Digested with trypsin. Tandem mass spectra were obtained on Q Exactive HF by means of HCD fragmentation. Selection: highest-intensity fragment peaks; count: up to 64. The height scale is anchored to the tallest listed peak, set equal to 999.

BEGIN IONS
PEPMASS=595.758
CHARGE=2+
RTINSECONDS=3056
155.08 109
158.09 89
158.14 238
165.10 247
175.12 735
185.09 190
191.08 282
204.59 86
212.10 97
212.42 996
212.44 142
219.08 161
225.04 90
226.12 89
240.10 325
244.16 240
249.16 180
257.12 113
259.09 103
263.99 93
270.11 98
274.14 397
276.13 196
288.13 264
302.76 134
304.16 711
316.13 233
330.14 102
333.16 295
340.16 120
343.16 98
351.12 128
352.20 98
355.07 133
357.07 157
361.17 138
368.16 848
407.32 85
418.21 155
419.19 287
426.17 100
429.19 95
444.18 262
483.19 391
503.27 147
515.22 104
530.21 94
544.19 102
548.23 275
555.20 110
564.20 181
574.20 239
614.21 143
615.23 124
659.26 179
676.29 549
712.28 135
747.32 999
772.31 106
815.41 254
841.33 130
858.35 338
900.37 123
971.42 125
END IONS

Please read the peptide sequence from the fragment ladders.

The precursor at m/z 595.758, charge 2+, has a neutral mass of 1189.501 Da.

From the C-terminus, the y series, with water plus one proton (19.018) as its origin:
y1 175.12: +156.10 = R
y2 304.16: +129.04 = E
y3 419.19: +115.03 = D
y4 548.23: +129.04 = E
y5 676.29: +128.06 = Q
y6 747.32: +71.03 = A
MH+ - last y ion: 443.19 = a stretch of undetermined residues

Starting from a proton (1.007), the b series reads from the N-terminus:
b ion 316.13: +315.12 = maybe E + W; order not shown
b ion 444.18: +128.05 = Q
b ion 515.22: +71.04 = A

These steps get as far as [315.12]QAQEDER, leaving the gaps open.

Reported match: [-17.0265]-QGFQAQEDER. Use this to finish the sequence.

[-17.0265]-QGF accounts for the 315.12 gap (calc. 315.122).
The whole peptide comes to 1189.500 Da, against 1189.501 measured.

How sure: very strong, 99%
Annotated peaks:
747.32,y6
175.12,y1
304.16,y2
676.29,y5
858.35,y7-NH3
333.16,int. GFQ
419.19,y3
548.23,y4
288.13,a3
444.18,b4
316.13,b3
659.26,y5-NH3
515.22,b5
426.17,b4-H2O
429.19,y7-H2O^2+
530.21,y4-H2O
158.09,y1-NH3